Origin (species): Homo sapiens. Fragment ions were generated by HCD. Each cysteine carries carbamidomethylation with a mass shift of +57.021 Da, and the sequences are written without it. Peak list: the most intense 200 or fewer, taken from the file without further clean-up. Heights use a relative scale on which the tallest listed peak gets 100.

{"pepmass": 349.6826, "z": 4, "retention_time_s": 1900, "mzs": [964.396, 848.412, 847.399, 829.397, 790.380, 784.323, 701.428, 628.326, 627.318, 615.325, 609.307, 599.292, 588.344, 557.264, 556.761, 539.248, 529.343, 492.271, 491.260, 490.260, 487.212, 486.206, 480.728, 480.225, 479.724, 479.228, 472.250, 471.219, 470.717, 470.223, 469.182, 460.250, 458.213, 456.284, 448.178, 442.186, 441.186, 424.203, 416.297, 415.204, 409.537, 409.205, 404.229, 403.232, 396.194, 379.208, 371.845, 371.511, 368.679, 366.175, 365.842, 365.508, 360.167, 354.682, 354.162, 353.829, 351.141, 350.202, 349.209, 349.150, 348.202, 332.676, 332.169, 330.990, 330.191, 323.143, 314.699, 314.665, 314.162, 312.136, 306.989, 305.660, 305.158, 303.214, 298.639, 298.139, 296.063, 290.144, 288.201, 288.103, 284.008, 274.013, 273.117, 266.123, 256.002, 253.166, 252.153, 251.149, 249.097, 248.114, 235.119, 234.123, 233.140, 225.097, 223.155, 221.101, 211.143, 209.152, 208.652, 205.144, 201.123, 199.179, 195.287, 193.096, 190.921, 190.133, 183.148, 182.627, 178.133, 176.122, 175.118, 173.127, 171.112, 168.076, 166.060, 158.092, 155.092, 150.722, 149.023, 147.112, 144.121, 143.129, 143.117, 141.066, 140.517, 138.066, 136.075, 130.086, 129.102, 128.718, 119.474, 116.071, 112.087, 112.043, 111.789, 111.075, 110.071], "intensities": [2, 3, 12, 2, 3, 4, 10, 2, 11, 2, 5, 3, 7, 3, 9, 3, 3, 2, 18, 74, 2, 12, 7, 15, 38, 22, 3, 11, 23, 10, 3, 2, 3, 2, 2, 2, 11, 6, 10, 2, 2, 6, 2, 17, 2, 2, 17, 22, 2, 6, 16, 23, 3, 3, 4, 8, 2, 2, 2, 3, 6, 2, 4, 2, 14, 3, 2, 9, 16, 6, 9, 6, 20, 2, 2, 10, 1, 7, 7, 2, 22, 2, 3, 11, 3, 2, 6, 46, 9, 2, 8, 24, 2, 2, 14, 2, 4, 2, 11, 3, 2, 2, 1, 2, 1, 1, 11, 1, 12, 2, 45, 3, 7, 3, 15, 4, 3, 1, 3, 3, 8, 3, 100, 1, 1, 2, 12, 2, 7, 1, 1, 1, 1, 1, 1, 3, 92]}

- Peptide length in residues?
  12 residues long.

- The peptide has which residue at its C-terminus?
  Residue: arginine (R).

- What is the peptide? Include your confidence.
    GLLHQGYHSLDR	secure, 99%

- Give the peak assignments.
  imm H = 110.071, imm H isotope = 111.075, imm R-NH3 = 112.087, imm Y = 136.075, a2 = 143.117, a2 isotope = 144.121, y1-NH3 = 158.092, b2 = 171.112, SL-CO internal = 173.127, y1 = 175.118, y1 isotope = 176.122, SL internal = 201.123, LH-CO internal = 223.155, HS internal = 225.097, LH internal = 251.149, LH internal isotope = 252.153, HQ internal = 266.123, y2-NH3 = 273.117, y2 = 290.144, y5-H2O(2+) = 305.158, y5-H2O(2+) isotope = 305.660, y5(2+) = 314.162, y5(2+) isotope = 314.665, HQG internal = 323.143, QGY internal = 349.150, y9(3+) = 371.511, y9(3+) isotope = 371.845, LHQ internal = 379.208, y3 = 403.232, y10(3+) = 409.205, y10(3+) isotope = 409.537, y7(2+) = 424.203, y4-H2O = 472.250, y8-H2O(2+) = 479.228, y8-NH3(2+) = 479.724, y8-NH3(2+) isotope = 480.225, y8-NH3(2+) 2nd isotope = 480.728, HQGY internal = 486.206, HQGY internal isotope = 487.212, y4 = 490.260, y4 isotope = 491.260, y9(2+) = 556.761, y9(2+) isotope = 557.264, y5-H2O = 609.307, y5 = 627.318, y5 isotope = 628.326, y6 = 790.380, y7-H2O = 829.397, y7 = 847.399